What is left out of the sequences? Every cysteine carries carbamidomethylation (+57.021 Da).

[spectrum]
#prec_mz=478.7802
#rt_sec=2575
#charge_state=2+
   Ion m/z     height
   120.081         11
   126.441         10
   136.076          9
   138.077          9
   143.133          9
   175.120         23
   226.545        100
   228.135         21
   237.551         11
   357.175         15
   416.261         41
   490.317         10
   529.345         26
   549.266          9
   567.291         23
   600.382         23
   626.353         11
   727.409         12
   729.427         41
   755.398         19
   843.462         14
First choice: LNEALGALR
ID confidence: 99%
Mods: none
Chemical formula: C41H73N13O13
Precursor mass error: +0.8 ppm
Share of listed intensity explained: 46%
Measured neutral mass: 955.546 Da
Residues whose order the peaks leave open: G6-L8
Assigned peaks: {"729.43": "y7", "416.26": "y4", "529.35": "y5", "600.38": "y6", "175.12": "y1", "228.14": "b2", "357.18": "b3", "843.46": "y8"}

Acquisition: Sample conditions: organism: Fervidobacterium sp; strain: DSM 21710; genome: CP126500. The protease here was trypsin. Recorded on Orbitrap Exploris 480.